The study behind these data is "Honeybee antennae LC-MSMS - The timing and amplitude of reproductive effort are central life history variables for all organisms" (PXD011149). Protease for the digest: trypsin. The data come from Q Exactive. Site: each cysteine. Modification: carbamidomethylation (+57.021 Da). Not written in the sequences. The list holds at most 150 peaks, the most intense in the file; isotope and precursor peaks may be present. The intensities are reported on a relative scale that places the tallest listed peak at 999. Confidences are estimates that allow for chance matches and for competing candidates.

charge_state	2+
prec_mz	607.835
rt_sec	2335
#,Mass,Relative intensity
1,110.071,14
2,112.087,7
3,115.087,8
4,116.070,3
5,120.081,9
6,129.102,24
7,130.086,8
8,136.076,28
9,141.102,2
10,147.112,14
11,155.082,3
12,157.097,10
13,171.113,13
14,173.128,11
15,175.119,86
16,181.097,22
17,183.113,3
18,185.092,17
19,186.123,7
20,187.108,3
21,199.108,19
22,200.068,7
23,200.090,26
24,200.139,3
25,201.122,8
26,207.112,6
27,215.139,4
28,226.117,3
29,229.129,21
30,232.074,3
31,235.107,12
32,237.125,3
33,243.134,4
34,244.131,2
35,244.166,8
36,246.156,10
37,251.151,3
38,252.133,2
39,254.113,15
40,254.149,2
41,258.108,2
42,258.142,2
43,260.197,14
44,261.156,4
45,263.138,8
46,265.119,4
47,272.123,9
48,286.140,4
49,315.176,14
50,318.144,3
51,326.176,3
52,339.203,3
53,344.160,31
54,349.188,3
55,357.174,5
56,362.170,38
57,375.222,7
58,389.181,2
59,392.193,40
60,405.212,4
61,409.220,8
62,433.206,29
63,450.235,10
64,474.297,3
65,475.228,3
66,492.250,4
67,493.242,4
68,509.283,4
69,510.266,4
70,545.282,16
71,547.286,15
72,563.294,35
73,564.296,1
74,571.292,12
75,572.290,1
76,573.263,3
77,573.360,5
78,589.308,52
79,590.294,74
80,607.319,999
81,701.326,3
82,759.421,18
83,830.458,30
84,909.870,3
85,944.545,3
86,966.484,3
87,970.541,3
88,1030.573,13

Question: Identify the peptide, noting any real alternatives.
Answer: SPSIAGEVVDLK
Estimated confidence: confident, 98%

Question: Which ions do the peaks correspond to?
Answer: y8 = 830.458 | y1-H2O = 129.102 | y7 = 759.421 | b2 = 185.092 | b3-H2O = 254.113 | y1 = 147.112 | y2 = 260.197 | y10 = 1030.573 | a2 = 157.097 | b3 = 272.123 | y1-NH3 = 130.086 | y3 = 375.222 | y5 = 573.360 | y4 = 474.297 | a3 = 244.131

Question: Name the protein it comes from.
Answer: Microtubule-associated protein futsch (LOC725131, A0A7M7SP15), residues 3348 to 3359.